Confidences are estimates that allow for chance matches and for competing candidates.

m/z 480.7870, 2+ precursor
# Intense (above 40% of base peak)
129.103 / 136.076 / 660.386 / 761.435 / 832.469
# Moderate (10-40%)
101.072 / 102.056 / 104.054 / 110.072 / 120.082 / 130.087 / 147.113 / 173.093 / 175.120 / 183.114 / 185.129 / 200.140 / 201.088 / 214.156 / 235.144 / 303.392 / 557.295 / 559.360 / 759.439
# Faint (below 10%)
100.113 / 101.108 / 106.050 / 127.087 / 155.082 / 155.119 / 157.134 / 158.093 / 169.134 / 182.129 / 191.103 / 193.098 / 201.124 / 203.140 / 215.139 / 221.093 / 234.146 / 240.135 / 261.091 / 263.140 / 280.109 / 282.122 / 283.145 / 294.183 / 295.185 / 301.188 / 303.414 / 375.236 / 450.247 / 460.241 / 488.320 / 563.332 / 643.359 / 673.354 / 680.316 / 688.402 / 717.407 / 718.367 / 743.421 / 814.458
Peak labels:
m/z 660.386: y5
m/z 832.469: y7
m/z 761.435: y6
m/z 175.120: y1
m/z 120.082: imm(F)
m/z 200.140: b2
m/z 183.114: b2-NH3
m/z 101.072: imm(Q)
m/z 101.108: a1
m/z 450.247: y3
m/z 563.332: y4
m/z 743.421: y6-H2O
m/z 301.188: b3
m/z 182.129: b2-H2O
m/z 158.093: y1-NH3
m/z 814.458: y7-H2O
m/z 643.359: y5-NH3
Proposed sequence: KATPLFQR
Estimated confidence: very strong
Elemental formula: C44H73N13O11 | Precursor mass error: +4.4 ppm | Cleavages seen: 6 of 7 | Protein's organism: Drosophila melanogaster | Neutral mass: 959.559 Da

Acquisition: Derived from Drosophila melanogaster. Enzymatic digestion was performed using trypsin. Peptides were fragmented with HCD.